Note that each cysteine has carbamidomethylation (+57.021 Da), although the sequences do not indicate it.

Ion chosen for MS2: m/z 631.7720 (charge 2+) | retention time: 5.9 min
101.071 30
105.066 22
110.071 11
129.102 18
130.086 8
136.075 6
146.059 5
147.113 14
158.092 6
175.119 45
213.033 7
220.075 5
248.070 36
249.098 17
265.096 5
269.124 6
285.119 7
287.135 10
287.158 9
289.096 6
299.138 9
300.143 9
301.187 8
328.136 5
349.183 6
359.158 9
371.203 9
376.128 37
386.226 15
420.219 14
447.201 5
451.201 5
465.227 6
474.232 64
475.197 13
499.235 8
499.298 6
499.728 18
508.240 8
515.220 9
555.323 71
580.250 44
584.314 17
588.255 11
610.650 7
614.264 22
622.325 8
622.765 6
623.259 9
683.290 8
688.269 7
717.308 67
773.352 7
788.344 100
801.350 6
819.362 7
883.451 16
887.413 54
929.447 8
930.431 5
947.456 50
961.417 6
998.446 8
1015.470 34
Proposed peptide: SCQVAHCASSR (prob. 0.99)
Calculated mass: 1261.5292 Da
Explained intensity: 54%
Cleavages seen: 9 of 10
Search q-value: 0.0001
Source protein: Histone acetyltransferase p300 (EP300, Q09472)
Protein positions: 387-397
Order not fixed by the main ion series: none
Peak identities: imm(Q) = 101.071, imm(H) = 110.071, y(1)-NH3 = 158.092, y(1) = 175.119, a(2) = 220.075, b(2) = 248.070, internal CQ = 289.096, y(3) = 349.183, y(6)++ = 359.158, b(3) = 376.128, y(4) = 420.219, a(4) = 447.201, b(4) = 475.197, y(9)-H2O++ = 499.235, y(9)-NH3++ = 499.728, y(9)++ = 508.240, y(5) = 580.250, y(10)++ = 588.255, precursor-H2O++ = 622.765, precursor-NH3++ = 623.259, b(6) = 683.290, y(6) = 717.308, y(7) = 788.344, y(8) = 887.413, y(9)-NH3 = 998.446, y(9) = 1015.470

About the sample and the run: The biological source of the sample is Homo sapiens. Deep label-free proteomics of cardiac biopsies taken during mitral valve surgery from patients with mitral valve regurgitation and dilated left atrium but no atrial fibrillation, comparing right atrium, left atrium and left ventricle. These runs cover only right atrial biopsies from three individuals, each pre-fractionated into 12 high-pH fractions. The sample: material: right atrium biopsy; clinical group: mitral valve regurgitation; fraction: 9. The peptides result from digestion with trypsin. Note that the data were acquired on Q Exactive with HCD fragmentation.